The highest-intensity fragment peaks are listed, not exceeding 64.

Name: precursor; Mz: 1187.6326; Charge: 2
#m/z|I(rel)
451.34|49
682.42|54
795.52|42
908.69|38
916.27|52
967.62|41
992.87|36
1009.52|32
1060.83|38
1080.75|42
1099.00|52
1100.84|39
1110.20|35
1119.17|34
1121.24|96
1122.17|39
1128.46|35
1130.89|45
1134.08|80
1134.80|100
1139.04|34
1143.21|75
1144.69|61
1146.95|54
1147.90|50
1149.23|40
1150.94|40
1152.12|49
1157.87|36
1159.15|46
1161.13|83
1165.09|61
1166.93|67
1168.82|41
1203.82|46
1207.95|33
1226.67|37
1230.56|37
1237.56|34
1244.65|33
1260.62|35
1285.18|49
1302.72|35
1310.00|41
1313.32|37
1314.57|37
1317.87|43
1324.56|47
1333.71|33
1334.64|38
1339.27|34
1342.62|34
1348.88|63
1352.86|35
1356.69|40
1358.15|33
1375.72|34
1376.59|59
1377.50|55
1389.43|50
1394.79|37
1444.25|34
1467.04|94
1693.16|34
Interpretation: (tmtpro)-YVDLIEEQLNEALTTYR
How sure: 0.90
Modified residues: a TMTpro tag on the N-terminus; Theoretical neutral mass: 2373.2388 Da; Precursor mass error: +5.0 ppm; Intensity explained: 14%; Bonds covered: 6 of 16; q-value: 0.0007; Protein's organism: Homo sapiens; Neutral mass: 2373.251 Da; Order taken from the database: Y1-D3, N10-R17
Fragment matches:
* 1467.04 = y12
* 1166.93 = b7
* 682.42 = b3
* 795.52 = b4
* 1080.75 = y9
* 967.62 = y8
* 908.69 = b5
* 1693.16 = y14

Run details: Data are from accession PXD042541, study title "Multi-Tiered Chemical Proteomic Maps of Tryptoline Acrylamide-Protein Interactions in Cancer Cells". The sample is from Homo sapiens. Recorded for this sample: strain: Ramos; material: cells. Peptides were generated by digestion with trypsin. Fragmentation | CID. Fragment masses are of low resolution, good to about 0.5 m/z.